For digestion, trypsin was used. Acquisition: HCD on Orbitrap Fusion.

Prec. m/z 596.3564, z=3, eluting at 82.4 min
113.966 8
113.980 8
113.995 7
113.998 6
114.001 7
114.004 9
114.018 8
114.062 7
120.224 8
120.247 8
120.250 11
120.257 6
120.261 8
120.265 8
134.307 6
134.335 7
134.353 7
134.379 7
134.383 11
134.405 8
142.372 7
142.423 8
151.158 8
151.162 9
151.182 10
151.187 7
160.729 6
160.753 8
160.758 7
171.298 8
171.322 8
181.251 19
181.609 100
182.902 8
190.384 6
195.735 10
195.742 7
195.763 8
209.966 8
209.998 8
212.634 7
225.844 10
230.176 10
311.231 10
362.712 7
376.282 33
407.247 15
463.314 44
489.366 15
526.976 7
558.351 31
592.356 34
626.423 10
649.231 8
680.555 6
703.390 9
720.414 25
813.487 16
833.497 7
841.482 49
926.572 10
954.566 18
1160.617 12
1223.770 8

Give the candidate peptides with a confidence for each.
[TMT6plex]-IGTGPWILQESK[TMT6plex]
Assignment confidence: 99%

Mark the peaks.
376.282 = y1; 463.314 = y2; 558.351 = b4; 592.356 = y3; 703.390 = y4-NH3; 720.414 = y4; 813.487 = a6; 833.497 = y5; 841.482 = b6; 926.572 = a7; 954.566 = b7

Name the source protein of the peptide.
Nickel-binding periplasmic protein (nikA, P33590), residues 182 to 193.

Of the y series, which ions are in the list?
y1, y2, y3, y4 and y5.

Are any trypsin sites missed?
No site was missed.